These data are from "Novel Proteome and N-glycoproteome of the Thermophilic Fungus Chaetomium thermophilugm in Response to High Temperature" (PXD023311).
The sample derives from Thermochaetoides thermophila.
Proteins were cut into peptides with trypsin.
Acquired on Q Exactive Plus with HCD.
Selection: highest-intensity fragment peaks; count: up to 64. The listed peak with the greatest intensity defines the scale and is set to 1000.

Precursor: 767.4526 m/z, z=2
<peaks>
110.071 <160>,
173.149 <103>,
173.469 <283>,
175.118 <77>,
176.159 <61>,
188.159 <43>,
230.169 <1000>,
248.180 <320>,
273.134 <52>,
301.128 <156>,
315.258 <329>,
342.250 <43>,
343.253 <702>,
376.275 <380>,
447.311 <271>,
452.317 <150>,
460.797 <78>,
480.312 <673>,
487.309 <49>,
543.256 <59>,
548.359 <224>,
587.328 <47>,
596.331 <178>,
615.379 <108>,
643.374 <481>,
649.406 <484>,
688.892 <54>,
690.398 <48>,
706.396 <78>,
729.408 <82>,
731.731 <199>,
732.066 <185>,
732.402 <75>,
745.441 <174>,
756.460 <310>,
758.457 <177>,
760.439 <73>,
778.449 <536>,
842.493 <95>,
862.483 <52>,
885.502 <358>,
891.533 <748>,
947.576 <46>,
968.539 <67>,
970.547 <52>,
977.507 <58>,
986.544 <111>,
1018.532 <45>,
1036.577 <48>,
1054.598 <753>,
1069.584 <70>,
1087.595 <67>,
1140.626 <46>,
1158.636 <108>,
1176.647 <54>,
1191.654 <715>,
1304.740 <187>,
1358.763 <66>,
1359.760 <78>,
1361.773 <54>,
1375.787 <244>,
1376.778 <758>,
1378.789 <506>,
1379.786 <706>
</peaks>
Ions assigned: 376.275: y1 | 447.311: y2 | 548.359: y3 | 649.406: y4 | 778.449: y5 | 891.533: y6 | 1054.598: y7 | 1191.654: y8 | 596.331: y8++ | 343.253: b1 | 480.312: b2 | 643.374: b3 | 756.460: b4 | 885.502: b5 | 986.544: b6 | 1087.595: b7 | 1158.636: b8 | 760.439: y5-H2O | 1036.577: y7-H2O | 587.328: y8-H2O++ | 968.539: b6-H2O | 1069.584: b7-H2O | 1140.626: b8-H2O | 315.258: a1 | 452.317: a2 | 615.379: a3 | 273.134: internal HY-CO | 301.128: internal HY | 543.256: internal HYLE | 110.071: Imm-H | 230.169: intact tag
Top candidate: (tmt)-LHYLETTAK(tmt)
Est. probability: 99%
Mods: a TMT 6/10/11-plex tag on the N-terminus and a TMT 6/10/11-plex tag on K9
Calculated monoisotopic mass: 1532.8968 Da
Mass error: -4.0 ppm
Share of listed intensity explained: 65%
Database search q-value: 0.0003
From protein: Uncharacterized protein (CTHT_0003040, G0RZI1)
Protein positions: 393-401
Species: Chaetomium thermophilum
Observed mass: 1532.891 Da
Stretches of unproven order: none